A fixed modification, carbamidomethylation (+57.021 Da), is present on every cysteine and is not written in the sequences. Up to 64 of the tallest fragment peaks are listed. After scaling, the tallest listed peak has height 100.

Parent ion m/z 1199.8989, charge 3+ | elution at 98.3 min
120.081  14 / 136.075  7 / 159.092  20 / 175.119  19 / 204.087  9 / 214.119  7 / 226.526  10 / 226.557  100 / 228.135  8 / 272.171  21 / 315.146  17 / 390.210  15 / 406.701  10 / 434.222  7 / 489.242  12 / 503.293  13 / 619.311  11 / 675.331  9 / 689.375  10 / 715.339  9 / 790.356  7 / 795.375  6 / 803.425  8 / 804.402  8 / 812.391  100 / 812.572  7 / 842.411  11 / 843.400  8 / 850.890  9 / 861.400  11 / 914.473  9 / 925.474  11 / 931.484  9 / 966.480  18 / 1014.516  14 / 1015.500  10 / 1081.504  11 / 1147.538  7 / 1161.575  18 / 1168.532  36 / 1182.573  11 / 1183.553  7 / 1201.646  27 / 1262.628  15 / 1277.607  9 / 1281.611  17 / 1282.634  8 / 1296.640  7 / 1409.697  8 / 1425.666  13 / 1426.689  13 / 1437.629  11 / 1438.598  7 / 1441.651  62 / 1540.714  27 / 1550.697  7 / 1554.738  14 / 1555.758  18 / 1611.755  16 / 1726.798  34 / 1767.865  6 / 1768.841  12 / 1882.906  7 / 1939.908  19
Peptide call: LSTADFDKLDDM(+15.99)TFTIGGVEYTFTANAQAWPR
Probability: 90%
Calculated monoisotopic mass: 3596.6770 Da; Matched intensity: 25%; Bond coverage: 10 of 31; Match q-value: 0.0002; Protein match: Peptidase A1 domain-containing protein (FOMPIDRAFT_1029561, S8FUX5); Location: 327-358; Observed mass: 3596.675 Da
Peak assignments: imm. F = 120.08, imm. Y = 136.08, imm. W = 159.09, y1 = 175.12, internal GGV = 214.12, internal IGG = 228.14, y2 = 272.17, y7 = 842.41, b8-NH3 = 861.40, y9 = 1014.52, y10 = 1161.58, b21 2+ = 1168.53, y11 = 1262.63, y12 = 1425.67, y13 = 1554.74, y27 2+ = 1555.76, y16 = 1767.87

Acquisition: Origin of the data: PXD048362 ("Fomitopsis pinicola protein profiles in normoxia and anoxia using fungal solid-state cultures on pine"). The biological source of the sample is Fomitopsis pinicola. Digestion: trypsin. The instrument used was Orbitrap Exploris 480.